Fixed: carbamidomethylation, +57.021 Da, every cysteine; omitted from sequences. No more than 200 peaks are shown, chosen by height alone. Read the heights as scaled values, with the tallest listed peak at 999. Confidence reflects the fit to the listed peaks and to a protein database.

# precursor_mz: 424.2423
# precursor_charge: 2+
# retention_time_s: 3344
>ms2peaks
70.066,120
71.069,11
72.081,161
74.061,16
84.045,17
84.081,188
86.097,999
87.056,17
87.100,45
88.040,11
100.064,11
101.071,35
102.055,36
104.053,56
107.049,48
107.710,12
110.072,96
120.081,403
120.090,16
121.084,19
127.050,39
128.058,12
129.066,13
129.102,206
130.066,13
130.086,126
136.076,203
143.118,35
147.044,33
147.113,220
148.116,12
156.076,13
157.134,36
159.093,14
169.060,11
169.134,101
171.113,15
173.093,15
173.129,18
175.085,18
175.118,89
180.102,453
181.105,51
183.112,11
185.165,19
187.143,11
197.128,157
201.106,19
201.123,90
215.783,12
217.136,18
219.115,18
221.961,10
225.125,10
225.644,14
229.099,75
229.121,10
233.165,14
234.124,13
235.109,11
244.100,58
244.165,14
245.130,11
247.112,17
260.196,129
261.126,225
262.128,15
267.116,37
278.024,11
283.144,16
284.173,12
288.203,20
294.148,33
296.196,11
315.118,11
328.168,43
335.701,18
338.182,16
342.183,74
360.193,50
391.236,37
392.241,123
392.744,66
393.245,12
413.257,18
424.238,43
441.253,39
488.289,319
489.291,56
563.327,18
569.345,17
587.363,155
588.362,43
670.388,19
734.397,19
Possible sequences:
  LM(+15.99)VPMLK	secure
Share of listed intensity explained: 61% | Bond coverage: 6 of 6 | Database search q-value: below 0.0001 | From protein: TOG domain-containing protein (100114314, A0A7M7G908) | Position in protein: 702-708 | Organism: Nasonia vitripennis | Measured neutral mass: 846.470 Da | Residues the ladder does not order: none
Fragment assignments:
70.066 P immonium
71.069 P immonium iso1
72.081 V immonium
84.081 K-NH3 immonium
86.097 L/I immonium
87.100 L/I immonium iso1
104.053 M immonium
129.102 y1-H2O
130.086 y1-NH3
147.113 y1
148.116 y1 iso1
197.128 b2-CH4SO
201.106 int PM-CO
217.136 int ML-CO
219.115 int M(+15.99)V-CO
229.099 int PM
245.130 int ML
247.112 int M(+15.99)V
260.196 y2
261.126 b2
262.128 b2 iso1
296.196 b3-CH4SO
328.168 int VPM
342.183 b3-H2O
360.193 b3
391.236 y3
392.241 p-CH4SO++
392.744 p-CH4SO++ iso1
393.245 p-CH4SO++ iso2
441.253 int VPML
488.289 y4
489.291 y4 iso1
587.363 y5
588.362 y5 iso1
734.397 y6

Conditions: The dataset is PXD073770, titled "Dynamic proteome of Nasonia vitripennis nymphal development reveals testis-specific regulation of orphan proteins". The sample originates from Nasonia vitripennis. Proteins were proteolysed with trypsin. Measurements were performed with Q Exactive HF as the instrument.